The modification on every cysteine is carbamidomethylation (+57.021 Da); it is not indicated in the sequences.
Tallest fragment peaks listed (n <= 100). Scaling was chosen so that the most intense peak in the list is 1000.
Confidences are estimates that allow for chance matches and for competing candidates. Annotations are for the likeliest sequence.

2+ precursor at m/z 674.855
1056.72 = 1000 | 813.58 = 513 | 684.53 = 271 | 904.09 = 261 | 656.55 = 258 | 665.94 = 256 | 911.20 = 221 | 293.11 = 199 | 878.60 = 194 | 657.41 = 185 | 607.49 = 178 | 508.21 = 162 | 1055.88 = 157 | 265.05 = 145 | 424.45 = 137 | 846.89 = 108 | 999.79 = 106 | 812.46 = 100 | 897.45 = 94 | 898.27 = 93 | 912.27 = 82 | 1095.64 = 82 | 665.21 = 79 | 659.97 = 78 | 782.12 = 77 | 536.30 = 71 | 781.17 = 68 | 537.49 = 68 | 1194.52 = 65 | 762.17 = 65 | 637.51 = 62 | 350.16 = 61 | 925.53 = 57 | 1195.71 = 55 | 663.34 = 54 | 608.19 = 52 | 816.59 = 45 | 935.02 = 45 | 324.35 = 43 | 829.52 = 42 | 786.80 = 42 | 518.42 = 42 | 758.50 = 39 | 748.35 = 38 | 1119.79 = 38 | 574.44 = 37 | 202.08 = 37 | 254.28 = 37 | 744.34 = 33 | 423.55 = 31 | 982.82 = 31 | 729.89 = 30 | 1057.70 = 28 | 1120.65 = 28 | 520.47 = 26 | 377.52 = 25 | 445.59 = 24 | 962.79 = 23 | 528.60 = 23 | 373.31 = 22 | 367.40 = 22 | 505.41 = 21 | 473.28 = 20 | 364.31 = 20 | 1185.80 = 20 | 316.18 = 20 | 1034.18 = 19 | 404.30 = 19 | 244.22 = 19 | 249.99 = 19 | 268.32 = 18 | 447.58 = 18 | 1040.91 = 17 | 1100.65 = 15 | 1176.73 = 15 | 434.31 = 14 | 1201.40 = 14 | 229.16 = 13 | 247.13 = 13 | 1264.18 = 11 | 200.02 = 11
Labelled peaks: y2 = 254.28, y3 = 367.40, y4 = 424.45, y6 = 684.53, y7 = 813.58, y8 = 999.79, y9 = 1056.72, b2 = 293.11, b3 = 350.16, b4 = 536.30, b6 = 812.46, b7 = 925.53, b9 = 1095.64, y5-NH3 = 520.47, b4-H2O = 518.42, a4 = 508.21, prec-H2O++ = 665.94, y9 isotope = 1057.70
Candidate peptides:
  YEGWEFLGIVK(+8.01) 0.99
Theoretical neutral mass: 1347.6954 Da
Share of listed intensity explained: 46%
Cleavages seen: 8 of 10
Protein match: succinate dehydrogenase (sdhA, A0A0H3K851)
Position in protein: 155-165
Species: Staphylococcus aureus
Order not fixed by the main ion series: Y1-E2, V10-K11

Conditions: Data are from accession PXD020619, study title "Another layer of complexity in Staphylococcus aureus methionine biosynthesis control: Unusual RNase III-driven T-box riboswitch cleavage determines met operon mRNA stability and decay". The sample originates from Staphylococcus aureus subsp. aureus str. Newman. Sample details: strain: Newman; material: cells; medium: chemically defined medium without methionine; treatment: methionine addition after methionine deprivation; dose: 10 mM methionine. For digestion, trypsin was used. Fragment masses are of low resolution, good to about 0.5 m/z.